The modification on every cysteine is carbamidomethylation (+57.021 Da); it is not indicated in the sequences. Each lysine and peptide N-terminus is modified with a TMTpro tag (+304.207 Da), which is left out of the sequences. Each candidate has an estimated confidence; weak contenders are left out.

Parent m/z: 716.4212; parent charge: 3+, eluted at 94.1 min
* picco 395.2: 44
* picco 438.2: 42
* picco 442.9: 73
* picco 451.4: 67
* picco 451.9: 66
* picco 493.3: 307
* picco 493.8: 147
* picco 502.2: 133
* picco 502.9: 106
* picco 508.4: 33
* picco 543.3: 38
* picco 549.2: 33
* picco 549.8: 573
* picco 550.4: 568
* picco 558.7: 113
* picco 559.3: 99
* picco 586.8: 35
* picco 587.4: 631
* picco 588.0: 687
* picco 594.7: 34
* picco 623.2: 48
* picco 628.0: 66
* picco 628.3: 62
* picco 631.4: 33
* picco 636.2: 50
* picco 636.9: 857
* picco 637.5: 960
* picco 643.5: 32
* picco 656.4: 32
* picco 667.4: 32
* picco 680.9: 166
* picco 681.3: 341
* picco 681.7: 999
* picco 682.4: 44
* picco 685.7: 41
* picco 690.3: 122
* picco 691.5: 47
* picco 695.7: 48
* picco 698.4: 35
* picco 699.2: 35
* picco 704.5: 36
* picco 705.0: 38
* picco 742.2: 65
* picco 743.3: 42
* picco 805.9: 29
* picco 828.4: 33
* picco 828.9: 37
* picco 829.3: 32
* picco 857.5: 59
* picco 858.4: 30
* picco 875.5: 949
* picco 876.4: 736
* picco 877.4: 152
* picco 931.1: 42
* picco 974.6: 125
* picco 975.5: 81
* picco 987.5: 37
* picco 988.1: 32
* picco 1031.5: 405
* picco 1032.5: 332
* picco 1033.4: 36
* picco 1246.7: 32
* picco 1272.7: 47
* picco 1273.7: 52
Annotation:
875.5: y8
974.6: y9 +V
1031.5: y10 +G
631.4: b4
502.2: b8++
558.7: b9++ +L
587.4: b10++ +G
1272.7: b11 +V
636.9: b11++
685.7: b12++ +P
549.8: b9-H2O++
975.5: y9 iso1
1032.5: y10 iso1
Peptide: AALAGTLTLGVPTNAGFLR
How sure: 0.90
Elemental formula: C91[13C]7H164N24[15N]2O27
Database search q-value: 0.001
Protein: Biotin-dependent 3-methylcrotonyl-coenzyme A carboxylase alpha1 subunit (KY5_2917, A0A291Q8X4)
Location: 407-425

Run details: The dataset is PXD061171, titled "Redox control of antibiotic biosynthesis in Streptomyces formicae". The sample was taken from Streptomyces formicae. Enzyme: trypsin. Instrument: Orbitrap Eclipse, CID. The fragment scans are low resolution (about ±0.5 m/z).